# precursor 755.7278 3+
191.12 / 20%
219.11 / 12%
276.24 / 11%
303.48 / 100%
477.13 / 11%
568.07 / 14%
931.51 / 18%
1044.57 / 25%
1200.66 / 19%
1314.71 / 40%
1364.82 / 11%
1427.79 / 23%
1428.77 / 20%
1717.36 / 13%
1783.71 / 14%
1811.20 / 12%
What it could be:
#1 FASGDFNVINGVLQTAHSLFK [90%]
Modified residues: none; Elemental formula: C104H157N27O30; Precursor mass error: +1.1 ppm; Share of listed intensity explained: 43%; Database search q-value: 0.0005; Source protein: Exportin-2 (Cse1, Q9XZU1); Residues: 141-161; Residues the ladder does not order: F1-A2, S3-V8, G11-V12, Q14-K21
Interpreted peaks:
191.12	a2
219.11	b2
931.51	y8
1044.57	y9
1200.66	y11
1314.71	y12
1427.79	y13

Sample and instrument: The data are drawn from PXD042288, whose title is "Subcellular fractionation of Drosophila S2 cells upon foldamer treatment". Sample from Drosophila melanogaster. Recorded for this sample: material: cultured cells; medium: Schneider's Drosophila medium; time: 48 h. enzyme=trypsin. Instrument used: Q Exactive HF. Fragmentation used: HCD.